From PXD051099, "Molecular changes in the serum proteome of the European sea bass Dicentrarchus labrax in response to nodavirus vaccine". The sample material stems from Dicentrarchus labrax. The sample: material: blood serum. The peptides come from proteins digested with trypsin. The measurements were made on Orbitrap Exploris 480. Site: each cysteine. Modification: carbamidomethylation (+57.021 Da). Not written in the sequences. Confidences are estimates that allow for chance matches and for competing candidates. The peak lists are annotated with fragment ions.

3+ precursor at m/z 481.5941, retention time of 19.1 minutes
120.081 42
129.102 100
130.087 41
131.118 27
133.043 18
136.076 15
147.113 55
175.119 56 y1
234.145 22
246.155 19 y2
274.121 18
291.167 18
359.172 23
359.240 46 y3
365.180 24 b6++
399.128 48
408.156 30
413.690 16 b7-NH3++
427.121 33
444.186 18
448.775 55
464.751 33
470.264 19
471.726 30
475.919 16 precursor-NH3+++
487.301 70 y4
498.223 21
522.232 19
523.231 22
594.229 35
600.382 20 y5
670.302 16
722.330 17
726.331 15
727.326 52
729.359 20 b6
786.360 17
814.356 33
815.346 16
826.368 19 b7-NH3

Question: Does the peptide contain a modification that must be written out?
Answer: No, nothing to report.

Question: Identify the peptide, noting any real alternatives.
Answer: AERKEDNLQLAR - 99%

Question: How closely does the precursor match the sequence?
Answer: The deviation from the calculated m/z of 481.5952 is -2.3 ppm.

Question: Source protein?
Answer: Complement component c3-1 (C3, F8R8R0), residues 726 to 737 (other genes whose proteins hold it: 1).

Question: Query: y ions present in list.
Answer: y1, y2, y3, y4 and y5.